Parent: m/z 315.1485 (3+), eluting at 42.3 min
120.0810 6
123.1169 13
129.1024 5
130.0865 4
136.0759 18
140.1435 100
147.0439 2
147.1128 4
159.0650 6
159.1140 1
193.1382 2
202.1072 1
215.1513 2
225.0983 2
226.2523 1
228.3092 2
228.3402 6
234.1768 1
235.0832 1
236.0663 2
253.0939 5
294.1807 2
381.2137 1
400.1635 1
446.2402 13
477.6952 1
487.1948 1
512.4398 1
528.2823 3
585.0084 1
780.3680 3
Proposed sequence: YDHFSFK, probability 0.99
Molecular formula: C46H58N10O12
Calculated monoisotopic mass: 942.4236 Da
Backbone bonds with an ion: 5 of 6
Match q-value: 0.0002
Species: Kingella kingae
Measured neutral mass: 942.424 Da
Stretches of unproven order: D2-H3
Peak assignments: y1 (147.1128); y2 (294.1807); y3 (381.2137); y4 (528.2823); y6 (780.3680); y1-H2O (129.1024); y1-NH3 (130.0865); imm(F) (120.0810); imm(Y) (136.0759)

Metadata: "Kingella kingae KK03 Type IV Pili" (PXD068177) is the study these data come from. Biological source: Kingella kingae PYKK081. Recorded for this sample: strain: KK03; genotype: wild type; material: purified type IV pili; medium: chocolate agar. Proteins were cut into peptides with trypsin. Source instrument: Orbitrap Exploris 480.